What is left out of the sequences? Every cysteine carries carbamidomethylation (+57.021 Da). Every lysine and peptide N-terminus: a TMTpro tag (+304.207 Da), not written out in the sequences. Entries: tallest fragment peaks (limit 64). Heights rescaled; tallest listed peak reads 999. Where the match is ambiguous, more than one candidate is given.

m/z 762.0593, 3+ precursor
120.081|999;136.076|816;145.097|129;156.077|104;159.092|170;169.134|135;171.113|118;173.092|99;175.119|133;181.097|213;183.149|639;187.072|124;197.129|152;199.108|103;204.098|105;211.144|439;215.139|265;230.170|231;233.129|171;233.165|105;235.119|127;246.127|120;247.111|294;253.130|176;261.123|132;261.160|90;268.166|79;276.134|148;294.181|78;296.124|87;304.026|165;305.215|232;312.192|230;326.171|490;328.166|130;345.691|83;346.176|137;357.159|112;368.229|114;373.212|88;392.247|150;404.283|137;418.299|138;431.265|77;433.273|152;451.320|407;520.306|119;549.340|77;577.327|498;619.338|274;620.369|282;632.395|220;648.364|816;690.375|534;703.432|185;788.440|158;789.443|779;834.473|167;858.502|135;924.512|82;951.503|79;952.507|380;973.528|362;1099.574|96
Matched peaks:
| m/z | ion |
|---|---|
| 204.098 | y2 +AN |
| 392.247 | b1 +S |
| 520.306 | b2 +Q |
| 577.327 | b3 +G |
| 648.364 | b4 +A |
| 858.502 | b6 +PL |
| 973.528 | b7 +D |
| 187.072 | y2-NH3 |
| 620.369 | a4 |
| 326.171 | internal PLD |
| 328.166 | internal PTF-H2O |
| 346.176 | internal PTF |
| 120.081 | immonium F |
| 305.215 | tag ion |
Best candidate: SQGAPLDPTFLFQCITAN 90%
Modifications: only the fixed ones
Formula: C96[13C]7H159N23[15N]2O31S
Calculated monoisotopic mass: 2283.1530 Da
Backbone bonds with an ion: 7 of 17
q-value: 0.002
Precursor neutral mass: 2283.156 Da

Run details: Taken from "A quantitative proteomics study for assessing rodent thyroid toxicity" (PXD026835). The sample was taken from Rattus norvegicus. Proteolysis: trypsin. Acquired on Q Exactive HF with HCD.